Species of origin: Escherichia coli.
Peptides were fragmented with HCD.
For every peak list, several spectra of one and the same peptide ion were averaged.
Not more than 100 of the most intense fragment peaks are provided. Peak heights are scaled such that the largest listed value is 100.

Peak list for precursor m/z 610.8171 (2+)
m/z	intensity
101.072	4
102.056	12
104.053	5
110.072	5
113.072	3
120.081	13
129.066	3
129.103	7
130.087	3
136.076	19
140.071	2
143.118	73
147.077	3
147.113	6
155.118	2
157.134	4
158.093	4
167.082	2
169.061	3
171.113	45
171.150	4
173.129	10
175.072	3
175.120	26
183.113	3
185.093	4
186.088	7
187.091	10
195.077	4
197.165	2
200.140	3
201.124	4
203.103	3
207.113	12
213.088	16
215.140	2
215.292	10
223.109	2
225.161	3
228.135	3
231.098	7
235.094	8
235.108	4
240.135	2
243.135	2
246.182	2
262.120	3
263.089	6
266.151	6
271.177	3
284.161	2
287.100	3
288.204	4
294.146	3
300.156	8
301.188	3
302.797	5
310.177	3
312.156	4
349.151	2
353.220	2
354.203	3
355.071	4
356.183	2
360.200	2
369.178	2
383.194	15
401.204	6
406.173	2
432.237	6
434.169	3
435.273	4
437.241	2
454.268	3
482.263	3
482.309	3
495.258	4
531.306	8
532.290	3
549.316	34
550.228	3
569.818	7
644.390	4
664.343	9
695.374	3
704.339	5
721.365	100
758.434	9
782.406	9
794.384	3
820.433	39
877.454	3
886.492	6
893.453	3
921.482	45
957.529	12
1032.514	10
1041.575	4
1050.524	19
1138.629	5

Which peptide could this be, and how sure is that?
GLETVGDNFLR (very strong)

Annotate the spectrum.
immonium E = 102.056 | immonium F = 120.081 | a2 = 143.118 | y1-17 = 158.093 | b2 = 171.113 | internal TV-28 = 173.129 | y1 = 175.120 | internal TV-18 = 183.113 | internal TV = 201.124 | internal ET-28 = 203.103 | internal ET-18 = 213.088 | internal LE-28 = 215.140 | internal ET = 231.098 | internal LE = 243.135 | internal NF = 262.120 | y2-17 = 271.177 | internal GDN = 287.100 | y2 = 288.204 | b3 = 300.156 | b4-18 = 383.194 | b4 = 401.204 | internal GDNF = 434.169 | y3 = 435.273 | b5-18 = 482.263 | y4-18 = 531.306 | y4-17 = 532.290 | y4 = 549.316 | y5 = 664.343 | y6-17 = 704.339 | y6 = 721.365 | y7 = 820.433 | y8 = 921.482 | y9-18 = 1032.514 | y9 = 1050.524

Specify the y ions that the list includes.
y1, y2, y3, y4, y5, y6, y7, y8 and y9.

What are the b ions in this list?
b2, b3 and b4.

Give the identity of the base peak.
That peak, m/z 721.365, is y6: the last 6 residues (GDNFLR), charge 1+.

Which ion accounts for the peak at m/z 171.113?
m/z 171.113 is labelled b2, which refers to the first 2 residues (GL), charge 1+.